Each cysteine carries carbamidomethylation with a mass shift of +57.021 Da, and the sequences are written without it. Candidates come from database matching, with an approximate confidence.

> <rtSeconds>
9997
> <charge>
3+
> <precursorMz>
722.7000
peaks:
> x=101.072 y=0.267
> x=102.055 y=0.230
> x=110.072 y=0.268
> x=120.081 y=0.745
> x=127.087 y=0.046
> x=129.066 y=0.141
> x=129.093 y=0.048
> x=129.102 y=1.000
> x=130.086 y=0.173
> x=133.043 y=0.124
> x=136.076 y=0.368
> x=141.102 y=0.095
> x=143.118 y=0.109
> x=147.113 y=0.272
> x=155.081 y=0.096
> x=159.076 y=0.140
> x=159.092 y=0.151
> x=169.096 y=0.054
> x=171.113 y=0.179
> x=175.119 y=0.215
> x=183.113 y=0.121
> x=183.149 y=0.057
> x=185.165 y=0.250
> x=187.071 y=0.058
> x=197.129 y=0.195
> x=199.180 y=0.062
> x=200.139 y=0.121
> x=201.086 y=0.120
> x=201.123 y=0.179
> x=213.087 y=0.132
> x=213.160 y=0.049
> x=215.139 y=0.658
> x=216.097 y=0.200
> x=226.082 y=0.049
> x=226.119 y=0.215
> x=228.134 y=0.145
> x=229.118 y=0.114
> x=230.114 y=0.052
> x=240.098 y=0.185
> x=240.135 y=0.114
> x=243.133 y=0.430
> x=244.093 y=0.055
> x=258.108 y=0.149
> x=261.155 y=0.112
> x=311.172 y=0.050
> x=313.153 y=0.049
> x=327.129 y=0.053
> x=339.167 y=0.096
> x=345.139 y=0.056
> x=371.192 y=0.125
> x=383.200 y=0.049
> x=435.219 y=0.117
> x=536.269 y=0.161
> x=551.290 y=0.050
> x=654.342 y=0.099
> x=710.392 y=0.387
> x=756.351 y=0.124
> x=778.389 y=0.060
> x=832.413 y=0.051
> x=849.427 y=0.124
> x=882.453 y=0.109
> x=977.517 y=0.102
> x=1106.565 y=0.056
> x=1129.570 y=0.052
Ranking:
  ELLEQ[+0.9840]VAEFEKAEITSSNK - good
  ELLEQVAEFEKAEITSSNK picked at isotope +1 - speculative
Either deamidation, or the instrument picked a heavier isotope.
Formula: C94H152N22O36 | Calculated mass: 2165.0740 Da | Precursor mass error: +1.9 ppm | Explained intensity: 41% | Bonds covered: 9 of 18 | Source protein: Leucine zipper transcription factor-like protein 1 (LZTFL1, Q9NQ48) | Position in protein: 109-127 | Taxon: Homo sapiens | Observed mass: 2165.078 Da | Residues whose order the peaks leave open: E1-L2, L3-F9, E13-I14
Peak annotations (top candidate):
* 129.102 = y(1)-H2O
* 120.081 = immonium F
* 215.139 = a(2)
* 243.133 = b(2)
* 147.113 = y(1)
* 102.055 = a(1)
* 130.086 = y(1)-NH3
* 536.269 = y(5)
* 849.427 = y(8)
* 435.219 = y(4)
* 261.155 = y(2)
* 977.517 = y(9)
* 778.389 = y(7)
* 1106.565 = y(10)
* 832.413 = y(8)-NH3

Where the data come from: Species: Homo sapiens. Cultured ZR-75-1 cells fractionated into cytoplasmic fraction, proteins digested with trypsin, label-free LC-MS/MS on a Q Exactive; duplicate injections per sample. The proteins underwent trypsin digestion. Fragmentation was done with HCD.